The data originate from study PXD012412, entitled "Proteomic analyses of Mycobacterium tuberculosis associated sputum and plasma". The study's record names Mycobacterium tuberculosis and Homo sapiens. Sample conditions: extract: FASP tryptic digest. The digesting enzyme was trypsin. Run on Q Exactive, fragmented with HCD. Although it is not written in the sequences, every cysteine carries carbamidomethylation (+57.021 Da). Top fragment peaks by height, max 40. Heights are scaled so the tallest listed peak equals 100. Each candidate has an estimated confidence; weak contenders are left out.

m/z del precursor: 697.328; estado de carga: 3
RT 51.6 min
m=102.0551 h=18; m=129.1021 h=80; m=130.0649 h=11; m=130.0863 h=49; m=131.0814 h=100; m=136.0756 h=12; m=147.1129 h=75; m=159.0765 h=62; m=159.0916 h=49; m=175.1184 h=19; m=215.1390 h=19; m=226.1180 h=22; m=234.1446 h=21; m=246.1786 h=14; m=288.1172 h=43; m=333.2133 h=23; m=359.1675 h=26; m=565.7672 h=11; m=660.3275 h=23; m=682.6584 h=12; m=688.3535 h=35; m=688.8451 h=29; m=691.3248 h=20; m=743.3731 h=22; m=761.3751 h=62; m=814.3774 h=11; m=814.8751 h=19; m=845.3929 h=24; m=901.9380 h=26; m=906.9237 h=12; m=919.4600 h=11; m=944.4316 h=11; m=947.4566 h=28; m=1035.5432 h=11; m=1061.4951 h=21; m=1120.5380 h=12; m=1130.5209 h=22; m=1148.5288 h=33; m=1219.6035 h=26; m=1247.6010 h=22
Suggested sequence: SAELNKEVSTNTAMIQTSK and a calcium ion in place of two protons (+37.947 Da), position not fixed by the fragments [low, 40%]; anything else [low, 60%]
Assigned peaks: 102.0551 = immonium E; 129.1021 = y1-H2O; 130.0863 = y1-NH3; 131.0814 = a2; 147.1129 = y1; 159.0765 = b2; 234.1446 = y2; 288.1172 = b3; 691.3248 = parent-H2O 3+; 845.3929 = y15 2+; 901.9380 = y16 2+